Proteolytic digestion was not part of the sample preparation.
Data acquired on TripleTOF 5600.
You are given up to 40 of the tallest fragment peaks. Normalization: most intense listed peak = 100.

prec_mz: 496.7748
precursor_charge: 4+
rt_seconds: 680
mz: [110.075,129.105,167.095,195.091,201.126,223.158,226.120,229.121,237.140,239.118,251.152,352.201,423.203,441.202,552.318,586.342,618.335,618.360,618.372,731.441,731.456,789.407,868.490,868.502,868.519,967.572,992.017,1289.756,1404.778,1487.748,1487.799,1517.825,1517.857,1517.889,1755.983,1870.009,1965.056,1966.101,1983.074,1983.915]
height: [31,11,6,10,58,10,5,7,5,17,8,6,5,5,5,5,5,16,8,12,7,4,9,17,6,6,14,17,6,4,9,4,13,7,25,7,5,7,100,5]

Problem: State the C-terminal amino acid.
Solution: That is leucine or isoleucine (L/I).

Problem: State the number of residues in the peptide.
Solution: It contains 17 residues.

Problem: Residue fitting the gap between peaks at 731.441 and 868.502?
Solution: The gap amounts to 137.061; the matching residue is histidine (H) at residue mass 137.059.

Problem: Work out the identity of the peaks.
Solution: 201.13 -> a2; 1755.98 -> y15; 1289.76 -> y11; 868.50 -> y7; 618.36 -> y5; 1517.86 -> y13; 731.44 -> y6; 229.12 -> b2; 352.20 -> ITH internal; 967.57 -> y8; 1404.78 -> y12; 618.34 -> b16(3+); 552.32 -> y14(3+); 423.20 -> HLDG internal

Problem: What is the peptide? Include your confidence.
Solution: DITHLDGHKVHISRDKI
Confidence: 99%

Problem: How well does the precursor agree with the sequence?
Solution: Expected m/z 496.7735; deviation +2.6 ppm.

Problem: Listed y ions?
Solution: y5, y6, y7, y8, y11, y12, y13, y14 and y15.